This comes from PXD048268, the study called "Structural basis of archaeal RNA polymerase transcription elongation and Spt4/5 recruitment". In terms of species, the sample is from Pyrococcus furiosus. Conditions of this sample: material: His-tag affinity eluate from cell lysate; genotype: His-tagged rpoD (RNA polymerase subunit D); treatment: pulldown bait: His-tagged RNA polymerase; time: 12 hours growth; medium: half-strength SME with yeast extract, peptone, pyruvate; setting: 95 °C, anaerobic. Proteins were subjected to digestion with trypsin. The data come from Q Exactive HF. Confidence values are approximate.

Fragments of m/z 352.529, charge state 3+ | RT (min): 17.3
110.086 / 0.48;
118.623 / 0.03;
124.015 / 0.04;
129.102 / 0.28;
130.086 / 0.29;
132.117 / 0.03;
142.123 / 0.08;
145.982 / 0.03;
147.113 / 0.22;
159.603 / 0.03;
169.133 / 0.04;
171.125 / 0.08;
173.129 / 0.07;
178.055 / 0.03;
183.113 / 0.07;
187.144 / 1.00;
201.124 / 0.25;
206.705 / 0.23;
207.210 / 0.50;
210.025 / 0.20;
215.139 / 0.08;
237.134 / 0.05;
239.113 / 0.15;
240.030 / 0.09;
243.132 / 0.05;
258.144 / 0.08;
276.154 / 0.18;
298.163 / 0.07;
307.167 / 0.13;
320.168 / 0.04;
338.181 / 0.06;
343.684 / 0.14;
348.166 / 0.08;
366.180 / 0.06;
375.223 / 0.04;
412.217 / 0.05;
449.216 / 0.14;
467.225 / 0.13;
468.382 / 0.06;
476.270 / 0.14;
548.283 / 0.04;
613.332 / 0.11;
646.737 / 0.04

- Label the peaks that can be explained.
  {"129.10": "y1-H2O+", "130.09": "y1-NH3+", "147.11": "y1+", "187.14": "a2+", "215.14": "b2+", "258.14": "y2-H2O+", "276.15": "y2+", "298.16": "y5-H2O++", "307.17": "y5++", "338.18": "internal-VHT", "375.22": "y3+", "412.22": "y7-H2O++", "467.23": "internal-EVHT", "476.27": "y4+", "613.33": "y5+"}

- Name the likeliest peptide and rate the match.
  TIEVHTVEK
Estimated confidence: very high, 99%

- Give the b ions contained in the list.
  b2.

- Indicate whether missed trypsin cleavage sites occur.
  No, none.

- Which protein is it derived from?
  Lrp/AsnC family transcriptional regulator (PFDSM3638_00490, A0A5C0XLT3), residues 25 to 33.